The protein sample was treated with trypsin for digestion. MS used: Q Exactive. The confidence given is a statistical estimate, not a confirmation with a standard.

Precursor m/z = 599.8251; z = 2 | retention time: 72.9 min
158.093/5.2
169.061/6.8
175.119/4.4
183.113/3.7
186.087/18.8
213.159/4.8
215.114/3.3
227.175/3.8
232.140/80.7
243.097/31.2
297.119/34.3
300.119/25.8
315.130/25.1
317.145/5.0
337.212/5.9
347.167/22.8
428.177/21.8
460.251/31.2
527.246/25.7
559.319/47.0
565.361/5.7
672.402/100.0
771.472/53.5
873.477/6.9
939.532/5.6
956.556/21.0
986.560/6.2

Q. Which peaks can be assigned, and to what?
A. {"y1-17": 158.093, "y1": 175.119, "internal GQ": 186.087, "internal VL": 213.159, "y2-17": 215.114, "y2": 232.140, "b2": 243.097, "internal EGQ-18": 297.119, "b3": 300.119, "internal EGQ": 315.130, "y3": 347.167, "b4": 428.177, "y4": 460.251, "b5": 527.246, "y5": 559.319, "y6": 672.402, "y7": 771.472, "y9-17": 939.532, "y9": 956.556}

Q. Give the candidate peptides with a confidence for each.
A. (+42.01)-AEGQVLVLDGR
How sure: firm, 99%

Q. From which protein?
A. Large ribosomal subunit protein uL13 (Rpl13a, P19253), residues 2 to 12.

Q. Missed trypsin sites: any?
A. No missed cleavages.